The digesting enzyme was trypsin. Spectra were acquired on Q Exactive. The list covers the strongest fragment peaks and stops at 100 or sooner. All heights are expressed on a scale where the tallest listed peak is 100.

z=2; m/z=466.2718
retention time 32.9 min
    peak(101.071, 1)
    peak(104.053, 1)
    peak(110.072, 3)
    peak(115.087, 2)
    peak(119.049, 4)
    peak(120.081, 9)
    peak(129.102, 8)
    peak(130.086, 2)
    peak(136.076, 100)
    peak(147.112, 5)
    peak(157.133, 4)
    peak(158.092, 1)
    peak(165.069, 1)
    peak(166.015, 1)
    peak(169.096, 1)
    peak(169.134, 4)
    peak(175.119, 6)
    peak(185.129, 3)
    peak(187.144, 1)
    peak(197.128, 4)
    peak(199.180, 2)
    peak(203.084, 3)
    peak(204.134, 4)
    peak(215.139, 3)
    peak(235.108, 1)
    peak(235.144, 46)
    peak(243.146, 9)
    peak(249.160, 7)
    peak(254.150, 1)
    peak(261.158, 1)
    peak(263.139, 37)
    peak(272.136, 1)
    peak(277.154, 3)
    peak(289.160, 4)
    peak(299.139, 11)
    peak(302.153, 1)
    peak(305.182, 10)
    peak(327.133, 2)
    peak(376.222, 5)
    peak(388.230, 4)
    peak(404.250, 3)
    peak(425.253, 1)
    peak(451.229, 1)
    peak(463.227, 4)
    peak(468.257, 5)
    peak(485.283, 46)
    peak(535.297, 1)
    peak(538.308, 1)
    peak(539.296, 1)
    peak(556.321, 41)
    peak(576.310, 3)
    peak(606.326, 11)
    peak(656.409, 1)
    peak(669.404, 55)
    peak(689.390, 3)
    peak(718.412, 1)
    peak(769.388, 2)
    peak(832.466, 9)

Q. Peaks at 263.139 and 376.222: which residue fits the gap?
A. Observed difference: 113.083. Matching residue: leucine or isoleucine (L/I). Residue mass: 113.084.

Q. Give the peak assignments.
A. 175.119: y1; 289.160: y3; 388.230: y4; 485.283: y5; 243.146: y5++; 556.321: y6; 669.404: y7; 832.466: y8; 263.139: b2; 376.222: b3; 158.092: y1-NH3; 272.136: y3-NH3; 468.257: y5-NH3; 539.296: y6-NH3; 235.144: a2; 157.133: int. IA-CO; 169.096: int. AP; 169.134: int. PV-CO; 185.129: int. IA; 197.128: int. PV; 249.160: int. YI-CO; 254.150: int. PVG; 277.154: int. YI; 136.076: Imm-Y

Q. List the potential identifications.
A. VYIAPVGGR
Match probability: 0.99
Likely co-fragmented peptide: YYAMVTGK, charge 2, m/z 466.73; its peaks: 147.112: y1; 204.134: y2; 305.182: y3; 327.133: b2; 404.250: y4; 606.326: y6; 769.388: y7